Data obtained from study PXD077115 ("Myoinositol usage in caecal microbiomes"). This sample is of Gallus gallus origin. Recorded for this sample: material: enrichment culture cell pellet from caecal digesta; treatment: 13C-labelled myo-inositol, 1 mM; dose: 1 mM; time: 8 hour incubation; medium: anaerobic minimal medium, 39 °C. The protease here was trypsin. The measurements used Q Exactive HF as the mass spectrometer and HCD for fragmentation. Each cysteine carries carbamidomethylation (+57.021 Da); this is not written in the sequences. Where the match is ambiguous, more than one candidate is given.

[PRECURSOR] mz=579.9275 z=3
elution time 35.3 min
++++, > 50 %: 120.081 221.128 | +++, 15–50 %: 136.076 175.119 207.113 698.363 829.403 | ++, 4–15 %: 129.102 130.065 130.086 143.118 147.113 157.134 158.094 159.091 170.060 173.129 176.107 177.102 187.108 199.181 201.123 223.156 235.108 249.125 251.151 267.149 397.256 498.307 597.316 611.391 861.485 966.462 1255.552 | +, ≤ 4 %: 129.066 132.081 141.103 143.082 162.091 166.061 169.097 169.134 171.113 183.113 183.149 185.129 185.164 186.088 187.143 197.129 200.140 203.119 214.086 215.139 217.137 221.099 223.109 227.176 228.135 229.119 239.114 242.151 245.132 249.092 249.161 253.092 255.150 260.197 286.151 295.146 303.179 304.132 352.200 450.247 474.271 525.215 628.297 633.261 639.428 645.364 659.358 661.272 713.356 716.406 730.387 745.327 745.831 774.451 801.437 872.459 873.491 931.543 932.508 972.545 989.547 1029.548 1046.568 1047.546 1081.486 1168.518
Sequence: TFSFSSDHMTFFQR (0.99)
Mods: none
Calculated mass: 1736.7617 Da
Share of listed intensity explained: 53%
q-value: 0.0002
Protein match: glucuronosyltransferase (UGT1A1, A0A8V0Y848)
Protein's organism: Gallus gallus
Fragment annotation:
120.081 F immonium
158.094 y1-17
175.119 y1
207.113 int(FS-28)
221.128 a2
235.108 int(FS)
249.125 b2
253.092 int(DH)
267.149 int(FF-28)
286.151 y2-17
295.146 int(FF)
303.179 y2
450.247 y3
597.316 y4
698.363 y5
745.327 y12^2+
745.831 y12^2+ isotope
829.403 y6
966.462 y7
1081.486 y8
1168.518 y9
1255.552 y10